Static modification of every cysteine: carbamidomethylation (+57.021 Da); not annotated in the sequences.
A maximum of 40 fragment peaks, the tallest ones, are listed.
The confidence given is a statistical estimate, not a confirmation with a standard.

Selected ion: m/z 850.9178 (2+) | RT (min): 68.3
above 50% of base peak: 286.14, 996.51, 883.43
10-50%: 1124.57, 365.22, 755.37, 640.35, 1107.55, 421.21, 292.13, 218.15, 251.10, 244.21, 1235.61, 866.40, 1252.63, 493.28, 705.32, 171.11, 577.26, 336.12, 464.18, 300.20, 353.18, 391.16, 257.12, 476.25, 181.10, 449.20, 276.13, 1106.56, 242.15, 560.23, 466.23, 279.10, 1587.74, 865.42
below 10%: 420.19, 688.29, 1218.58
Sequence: IGDYQQLQDFQFAK (0.99)
Intensity explained: 91%
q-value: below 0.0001
Protein: Rho guanine nucleotide exchange factor, putative (EHI_005910, C4M2M6)
Position in protein: 835-848
Neutral mass: 1699.821 Da
Order taken from the database: A13-K14
Ions assigned:
| m/z | ion |
|---|---|
| 171.11 | b2 |
| 218.15 | y2 |
| 242.15 | internal-QL |
| 251.10 | internal-DY-CO |
| 257.12 | internal-QQ |
| 276.13 | internal-FQ |
| 279.10 | internal-DY |
| 286.14 | b3 |
| 292.13 | internal-YQ |
| 336.12 | internal-GDY |
| 365.22 | y3 |
| 391.16 | internal-QDF |
| 420.19 | internal-YQQ |
| 421.21 | a4 |
| 449.20 | b4 |
| 464.18 | internal-GDYQ |
| 476.25 | y4-NH3 |
| 493.28 | y4 |
| 560.23 | b5-NH3 |
| 577.26 | b5 |
| 640.35 | y5 |
| 688.29 | b6-NH3 |
| 705.32 | b6 |
| 755.37 | y6 |
| 865.42 | y7-H2O |
| 866.40 | y7-NH3 |
| 883.43 | y7 |
| 996.51 | y8 |
| 1106.56 | y9-H2O |
| 1107.55 | y9-NH3 |
| 1124.57 | y9 |
| 1235.61 | y10-NH3 |
| 1252.63 | y10 |
| 1587.74 | y13 |

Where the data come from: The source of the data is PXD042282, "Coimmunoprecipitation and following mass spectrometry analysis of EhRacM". Source species: Entamoeba histolytica HM-1:IMSS. Recorded for this sample: strain: HM-1:IMSS; material: trophozoites; genotype: empty vector (pEhEx-HA mock); treatment: DSP crosslinking; medium: BIS medium; extract: anti-HA co-immunoprecipitation eluate. The enzyme used for digestion was trypsin. Instrument: Orbitrap Fusion Lumos.